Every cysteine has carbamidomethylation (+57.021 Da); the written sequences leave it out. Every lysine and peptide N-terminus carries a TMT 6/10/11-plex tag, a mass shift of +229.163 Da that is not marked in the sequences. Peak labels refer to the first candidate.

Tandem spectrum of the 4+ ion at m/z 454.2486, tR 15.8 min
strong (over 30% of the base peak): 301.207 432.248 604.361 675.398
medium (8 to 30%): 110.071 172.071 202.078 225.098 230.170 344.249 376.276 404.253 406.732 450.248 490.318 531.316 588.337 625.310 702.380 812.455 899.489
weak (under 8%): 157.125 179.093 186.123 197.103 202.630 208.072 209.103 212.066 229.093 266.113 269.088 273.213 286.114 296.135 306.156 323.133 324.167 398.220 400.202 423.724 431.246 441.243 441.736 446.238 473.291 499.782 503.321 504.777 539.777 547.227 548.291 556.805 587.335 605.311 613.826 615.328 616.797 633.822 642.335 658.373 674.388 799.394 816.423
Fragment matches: 376.28 y1 +K; 490.32 y2 +N; 604.36 y3 +N; 675.40 y4 +A; 812.46 y5 +H; 406.73 y5 2+; 899.49 y6 +S; 450.25 y6 2+; 499.78 y7 2+ +V; 556.81 y8 2+ +N; 613.83 y9 2+ +N; 642.34 y10 2+ +G; 301.21 b1 +A; 432.25 b2 +M; 531.32 b3 +V; 588.34 b4 +G; 702.38 b5 +N; 816.42 b6 +N; 473.29 y2-NH3; 587.34 y3-NH3; 658.37 y4-NH3; 398.22 y5-NH3 2+; 441.24 y6-H2O 2+; 441.74 y6-NH3 2+; 548.29 y8-NH3 2+; 605.31 y9-NH3 2+; 633.82 y10-NH3 2+; 799.39 b6-NH3; 273.21 a1; 404.25 a2; 503.32 a3; 674.39 a5; 172.07 int(GN); 197.10 int(SH-CO); 209.10 int(HA); 225.10 int(SH); 229.09 int(NN); 286.11 int(GNN); 296.14 int(SHA); 306.16 int(VSH-H2O); 324.17 int(VSH); 110.07 immonium H; 230.17 cleaved tag
Sequence: AMVGNNVSHANNK
Conf.: confident
Molecular formula: C70[13C]8H130N22[15N]2O23S | Calculated monoisotopic mass: 1812.9670 Da | Explained intensity: 86%

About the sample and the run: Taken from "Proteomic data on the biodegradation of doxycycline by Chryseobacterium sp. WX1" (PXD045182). This sample is of Chryseobacterium sp. P567 origin. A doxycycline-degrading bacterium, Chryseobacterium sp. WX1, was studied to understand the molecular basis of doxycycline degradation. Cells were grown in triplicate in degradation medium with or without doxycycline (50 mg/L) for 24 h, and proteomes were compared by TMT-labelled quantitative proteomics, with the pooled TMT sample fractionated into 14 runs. Recorded for this sample: strain: WX1; material: cells; time: 24 h; medium: doxycycline degradation medium. The peptides result from digestion with trypsin. Instrument = Orbitrap Exploris 480; fragmentation = HCD.